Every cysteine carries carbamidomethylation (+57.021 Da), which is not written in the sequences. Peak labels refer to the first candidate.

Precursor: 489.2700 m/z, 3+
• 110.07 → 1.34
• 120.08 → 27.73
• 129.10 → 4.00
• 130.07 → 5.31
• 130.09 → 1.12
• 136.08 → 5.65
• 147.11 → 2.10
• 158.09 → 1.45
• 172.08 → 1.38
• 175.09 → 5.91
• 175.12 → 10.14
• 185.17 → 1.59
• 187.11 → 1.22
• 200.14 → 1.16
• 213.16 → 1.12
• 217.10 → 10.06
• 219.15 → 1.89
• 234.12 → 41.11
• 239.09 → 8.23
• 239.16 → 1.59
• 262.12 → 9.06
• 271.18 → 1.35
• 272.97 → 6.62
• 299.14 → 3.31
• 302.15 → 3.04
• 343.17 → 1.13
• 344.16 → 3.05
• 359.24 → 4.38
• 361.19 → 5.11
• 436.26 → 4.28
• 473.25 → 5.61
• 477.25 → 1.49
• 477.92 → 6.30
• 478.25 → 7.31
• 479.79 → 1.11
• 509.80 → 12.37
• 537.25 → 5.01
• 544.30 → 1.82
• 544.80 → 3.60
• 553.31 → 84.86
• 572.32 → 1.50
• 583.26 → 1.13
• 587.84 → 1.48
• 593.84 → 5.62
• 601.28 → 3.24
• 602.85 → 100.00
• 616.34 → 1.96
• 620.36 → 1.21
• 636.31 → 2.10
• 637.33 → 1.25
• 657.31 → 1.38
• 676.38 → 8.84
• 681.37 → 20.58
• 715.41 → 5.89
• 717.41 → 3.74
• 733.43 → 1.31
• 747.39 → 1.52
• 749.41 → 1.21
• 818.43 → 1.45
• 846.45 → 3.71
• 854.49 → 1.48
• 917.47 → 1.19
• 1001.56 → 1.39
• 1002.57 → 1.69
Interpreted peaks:
  120.08 imm F
  158.09 y1-NH3+
  175.12 y1+
  187.11 int(VS)
  234.12 a2+
  262.12 b2+
  271.18 y2-NH3+
  343.17 b3-H2O+
  344.16 b3-NH3+
  359.24 y3+
  361.19 b3+
  436.26 y7++
  509.80 y8++
  544.30 y9-H2O++
  544.80 y9-NH3++
  553.31 y9++
  593.84 y10-H2O++
  602.85 y10++
  616.34 y5+
  676.38 y11++
  715.41 y6+
  854.49 y7-NH3+
  1001.56 y8-NH3+
Rank 1: NFVSFRVQEALR
Certainty: firm, 99%
Runners-up: none
Modifications: none
Chemical formula: C66H104N20O18
Error: +3.0 ppm
Matched intensity: 70%
Bonds covered: 9 of 11
Protein: Hyaluronidase-2 (HYAL2, Q12891)
Taxon: Homo sapiens
Neutral mass: 1464.788 Da

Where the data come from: The specimen is from Homo sapiens. Enzymatic digestion was performed using trypsin. Spectra were acquired by HCD fragmentation.